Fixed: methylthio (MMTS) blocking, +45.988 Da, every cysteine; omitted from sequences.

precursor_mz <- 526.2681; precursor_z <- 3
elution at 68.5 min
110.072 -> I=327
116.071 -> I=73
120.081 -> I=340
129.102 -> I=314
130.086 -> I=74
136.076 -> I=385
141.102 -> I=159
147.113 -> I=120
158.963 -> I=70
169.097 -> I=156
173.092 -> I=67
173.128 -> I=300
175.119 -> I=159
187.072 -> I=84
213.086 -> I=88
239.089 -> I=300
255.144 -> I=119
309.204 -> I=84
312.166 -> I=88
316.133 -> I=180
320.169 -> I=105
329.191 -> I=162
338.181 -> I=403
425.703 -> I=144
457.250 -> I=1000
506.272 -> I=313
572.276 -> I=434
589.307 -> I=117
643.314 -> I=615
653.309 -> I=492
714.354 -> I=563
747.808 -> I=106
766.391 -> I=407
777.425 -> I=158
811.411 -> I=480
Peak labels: 175.119 [y1 +R]; 329.191 [y3 +GP]; 457.250 [y5 +GA]; 572.276 [y6 +D]; 643.314 [y7 +A]; 714.354 [y8 +A]; 811.411 [y9 +P]; 338.181 [b3 +SLH]; 506.272 [b5 +PA]; 653.309 [b6 +M(ox)]; 766.391 [b7 +L]; 255.144 [y2-NH3]; 312.166 [y3-NH3]; 320.169 [b3-H2O]; 589.307 [b6-CH4SO]; 173.128 [a2]; 141.102 [PA-CO internal]; 169.097 [PA internal]; 187.072 [AD internal]; 316.133 [PAM(ox) internal]; 110.072 [immonium H]
Sequence: SLHPAM(ox)LPAADGAGPR
Posterior probability: 99%
Calculated monoisotopic mass: 1575.7828 Da
Precursor mass error: -0.2 ppm
Share of listed intensity explained: 74%
Cleavages seen: 10 of 15
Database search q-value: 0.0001
From protein: T-cell acute lymphocytic leukemia protein 1 (TAL1, P17542)
Residues: 316-331
Protein's organism: Homo sapiens

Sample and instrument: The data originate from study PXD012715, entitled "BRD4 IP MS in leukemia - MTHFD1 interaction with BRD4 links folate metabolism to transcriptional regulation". Sample species: Homo sapiens. Experimental condition: material: nuclear extract of leukemia cells; treatment: anti-BRD4 pull-down; extract: BRD4 immunopurification, on-bead digest. The proteins underwent trypsin digestion. Instrument: Q Exactive, HCD.